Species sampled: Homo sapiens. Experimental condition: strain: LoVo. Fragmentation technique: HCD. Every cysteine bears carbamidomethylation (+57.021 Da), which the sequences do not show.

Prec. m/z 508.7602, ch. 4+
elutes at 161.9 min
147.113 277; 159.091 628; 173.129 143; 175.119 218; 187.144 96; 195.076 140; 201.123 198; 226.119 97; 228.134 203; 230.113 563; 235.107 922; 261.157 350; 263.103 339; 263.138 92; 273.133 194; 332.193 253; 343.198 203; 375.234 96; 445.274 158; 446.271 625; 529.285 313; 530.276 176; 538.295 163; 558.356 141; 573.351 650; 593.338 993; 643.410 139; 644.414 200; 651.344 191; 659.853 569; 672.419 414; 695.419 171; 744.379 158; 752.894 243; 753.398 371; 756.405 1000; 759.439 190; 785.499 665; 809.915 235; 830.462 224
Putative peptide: GAGDLNWMLQNHHLLANK, very strong, 99%
Modified residues: none | Molecular formula: C89H138N28O25S | Mass error: +0.4 ppm | Explained intensity: 31% | Backbone bonds with an ion: 9 of 17 | Protein: Beta-1,3-galactosyl-O-glycosyl-glycoprotein beta-1,6-N-acetylglucosaminyltransferase 3 (GCNT3, O95395) | Position in protein: 394-411 | Species: Homo sapiens | Neutral mass: 2031.012 Da | Stretches of unproven order: G1-L5, M8-H12
Explained peaks:
147.113 277 <y1>; 159.091 628 <imm W>; 173.129 143 <?>; 175.119 218 <?>; 187.144 96 <?>; 195.076 140 <?>; 201.123 198 <?>; 226.119 97 <?>; 228.134 203 <?>; 230.113 563 <?>; 235.107 922 <?>; 261.157 350 <y2>; 263.103 339 <?>; 263.138 92 <?>; 273.133 194 <?>; 332.193 253 <y3>; 343.198 203 <?>; 375.234 96 <?>; 445.274 158 <y4>; 446.271 625 <?>; 529.285 313 <y9-NH3^2+>; 530.276 176 <?>; 538.295 163 <?>; 558.356 141 <y5>; 573.351 650 <?>; 593.338 993 <?>; 643.410 139 <?>; 644.414 200 <?>; 651.344 191 <y11-NH3^2+>; 659.853 569 <y11^2+>; 672.419 414 <?>; 695.419 171 <y6>; 744.379 158 <y12-NH3^2+>; 752.894 243 <y12^2+>; 753.398 371 <y12^2+ isotope>; 756.405 1000 <?>; 759.439 190 <?>; 785.499 665 <?>; 809.915 235 <y13^2+>; 830.462 224 <?>